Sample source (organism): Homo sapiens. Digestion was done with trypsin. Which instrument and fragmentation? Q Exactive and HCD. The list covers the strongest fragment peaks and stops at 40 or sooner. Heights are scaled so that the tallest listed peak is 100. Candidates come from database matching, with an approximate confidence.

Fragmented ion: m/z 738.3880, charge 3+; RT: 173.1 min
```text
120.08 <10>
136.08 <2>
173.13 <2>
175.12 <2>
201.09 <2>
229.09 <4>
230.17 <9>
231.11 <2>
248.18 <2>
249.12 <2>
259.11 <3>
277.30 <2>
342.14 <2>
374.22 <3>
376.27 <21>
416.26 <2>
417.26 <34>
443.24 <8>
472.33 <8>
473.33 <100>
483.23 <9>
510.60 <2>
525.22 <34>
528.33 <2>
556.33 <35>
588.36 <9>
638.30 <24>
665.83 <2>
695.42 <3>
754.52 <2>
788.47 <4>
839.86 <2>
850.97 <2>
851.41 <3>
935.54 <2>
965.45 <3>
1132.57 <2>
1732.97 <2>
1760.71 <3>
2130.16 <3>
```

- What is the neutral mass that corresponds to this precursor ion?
  2212.142 Da, obtained as 3 × (m/z − 1.00728).

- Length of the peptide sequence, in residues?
  The peptide has 16 residues.

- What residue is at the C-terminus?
  Lysine (K)

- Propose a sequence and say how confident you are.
  (tmt)-SGC(triox)IVNNLAEFTVDPK(tmt) - 0.90

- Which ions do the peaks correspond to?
    120.08 imm F
  201.09 internal AE
  229.09 internal NN
  230.17 tag ion
  231.11 internal FT-H2O
  249.12 internal FT
  374.22 b2
  376.27 y1
  473.33 y2
  525.22 b3
  588.36 y3
  638.30 b4
  788.47 y5
  851.41 b6
  935.54 y6
  965.45 b7

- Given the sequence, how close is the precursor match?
  The expected m/z is 738.3890, making the error -1.3 ppm.

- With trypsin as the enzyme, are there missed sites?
  There are none.

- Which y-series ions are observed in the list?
  y1, y2, y3, y5 and y6.

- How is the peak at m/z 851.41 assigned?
  For m/z 851.41, the assignment is b6: the first 6 residues (SGCIVN), charge 1+.